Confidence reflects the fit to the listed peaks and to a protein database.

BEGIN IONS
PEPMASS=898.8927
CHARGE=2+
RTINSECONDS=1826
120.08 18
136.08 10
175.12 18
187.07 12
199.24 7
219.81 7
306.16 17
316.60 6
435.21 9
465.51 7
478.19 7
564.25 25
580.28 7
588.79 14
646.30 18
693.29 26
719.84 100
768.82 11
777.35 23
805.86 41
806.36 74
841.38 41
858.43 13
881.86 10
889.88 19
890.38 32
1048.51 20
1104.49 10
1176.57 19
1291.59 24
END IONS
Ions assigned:
m/z 175.12: y1
m/z 306.16: y2
m/z 435.21: y3
m/z 564.25: y4
m/z 693.29: y5
m/z 806.36: y6
m/z 1048.51: y8
m/z 1176.57: y9
m/z 588.79: y9++
m/z 1291.59: y10
m/z 646.30: y10++
m/z 719.84: y11++
m/z 777.35: y12++
m/z 805.86: y13++
m/z 841.38: y14++
m/z 187.07: b2
m/z 1104.49: b10
m/z 580.28: y9-NH3++
m/z 889.88: p-H2O++
m/z 890.38: p-NH3++
m/z 120.08: F immonium
Candidates:
- DAGN(deam)FDQNKLEEEMR (99%)
Mods: deamidation on N4
Elemental formula: C73H113N21O30S
Calculated monoisotopic mass: 1795.7683 Da
Intensity explained: 88%
Cleavages seen: 13 of 14
Species: Homo sapiens
Measured neutral mass: 1795.771 Da

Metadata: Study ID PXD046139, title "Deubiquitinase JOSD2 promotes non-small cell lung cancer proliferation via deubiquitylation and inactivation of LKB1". The material is from Homo sapiens. Recorded for this sample: material: cell lysate affinity pull-down. Protein cleavage by trypsin. The mass spectrometer used was Q Exactive Plus, with HCD as the fragmentation method.